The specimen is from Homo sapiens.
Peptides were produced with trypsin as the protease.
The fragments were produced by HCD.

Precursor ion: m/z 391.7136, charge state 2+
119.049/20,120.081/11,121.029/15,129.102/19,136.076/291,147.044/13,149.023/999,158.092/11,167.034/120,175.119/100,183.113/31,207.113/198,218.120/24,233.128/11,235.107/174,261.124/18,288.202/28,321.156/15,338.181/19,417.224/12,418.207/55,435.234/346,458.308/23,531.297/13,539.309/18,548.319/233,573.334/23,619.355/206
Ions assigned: 175.119: y1+ +R; 338.181: y2+ +Y; 435.234: y3+ +P; 548.319: y4+ +L; 619.355: y5+ +A; 235.107: b2+ +YA; 158.092: y1-NH3+; 321.156: y2-NH3+; 417.224: y3-H2O+; 418.207: y3-NH3+; 531.297: y4-NH3+; 207.113: a2+; 233.128: internal PY-CO; 261.124: internal PY; 136.076: Y immonium
Top candidate: YALPYR (99%)
Modified residues: none | Theoretical neutral mass: 781.4123 Da | Precursor mass error: +0.5 ppm | Protein's organism: Homo sapiens | Neutral mass: 781.413 Da | Stretches of unproven order: none